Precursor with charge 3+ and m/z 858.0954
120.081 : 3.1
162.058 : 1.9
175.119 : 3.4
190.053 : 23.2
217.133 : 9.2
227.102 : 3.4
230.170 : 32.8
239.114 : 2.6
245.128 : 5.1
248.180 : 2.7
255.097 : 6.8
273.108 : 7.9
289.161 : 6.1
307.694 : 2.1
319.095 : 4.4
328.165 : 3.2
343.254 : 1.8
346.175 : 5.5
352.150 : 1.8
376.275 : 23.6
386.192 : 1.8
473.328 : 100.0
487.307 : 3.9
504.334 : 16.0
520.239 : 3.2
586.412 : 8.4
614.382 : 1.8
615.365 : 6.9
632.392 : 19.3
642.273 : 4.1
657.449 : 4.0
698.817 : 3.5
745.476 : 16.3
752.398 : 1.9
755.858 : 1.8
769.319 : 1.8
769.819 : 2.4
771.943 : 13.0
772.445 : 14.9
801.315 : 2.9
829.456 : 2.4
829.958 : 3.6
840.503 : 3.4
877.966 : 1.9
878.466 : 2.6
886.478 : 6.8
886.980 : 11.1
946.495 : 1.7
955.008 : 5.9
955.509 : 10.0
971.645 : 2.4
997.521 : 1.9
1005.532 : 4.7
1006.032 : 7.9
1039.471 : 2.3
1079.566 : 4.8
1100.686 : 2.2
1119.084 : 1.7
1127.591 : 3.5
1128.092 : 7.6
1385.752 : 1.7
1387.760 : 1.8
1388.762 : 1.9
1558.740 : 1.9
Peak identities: 376.28 is y1 +K[+229.1629]; 504.33 is y2 +Q; 632.39 is y3 +Q; 745.48 is y4 +I; 971.65 is y6 +LI; 1100.69 is y7 +E; 771.94 is y11^2+; 829.46 is y12^2+ +D; 886.48 is y13^2+ +N; 955.01 is y14^2+ +H; 1005.53 is y15^2+ +T; 1127.59 is y17^2+ +PF; 190.05 is b1 +[+42.0106]-M[+15.9949]; 319.10 is b2 +E; 801.32 is b6; 487.31 is y2-NH3; 614.38 is y3-H2O; 615.37 is y3-NH3; 877.97 is y13-NH3^2+; 946.50 is y14-NH3^2+; 1119.08 is y17-NH3^2+; 255.10 is b2-CH4SO; 352.15 is b3-CH4SO; 162.06 is a1; 328.17 is int(PFT-H2O); 346.18 is int(PFT); 120.08 is imm(F); 230.17 is tag ion; 772.45 is y11^2+ M+1; 829.96 is y12^2+ M+1; 878.47 is y13-NH3^2+ M+1; 886.98 is y13^2+ M+1; 955.51 is y14^2+ M+1; 1006.03 is y15^2+ M+1; 1128.09 is y17^2+ M+1
Best hit: [+42.0106]-M[+15.9949]EPFTHNDGNRDELIIQQK[+229.1629] (99%)
Modified residues: acetylation on the N-terminus, oxidation on M1 and a TMT 6/10/11-plex tag on K19
Formula: C107[13C]4H175N30[15N]O37S
Monoisotopic mass: 2571.2590 Da
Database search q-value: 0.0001
Protein: Ubiquitin thioesterase otubain-like (CG4968, Q9VL00)
Measured neutral mass: 2571.264 Da

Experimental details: The sample comes from Drosophila melanogaster. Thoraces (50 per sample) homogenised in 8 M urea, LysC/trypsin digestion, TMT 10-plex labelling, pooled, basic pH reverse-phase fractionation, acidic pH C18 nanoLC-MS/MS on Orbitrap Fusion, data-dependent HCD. Sample details: run type: fraction series; strain: w1118; material: thorax (skeletal muscle), male; mixed conditions: age 1 week and 8 weeks; fraction: 6. Digestion was done with trypsin. Setup: Orbitrap Fusion, HCD.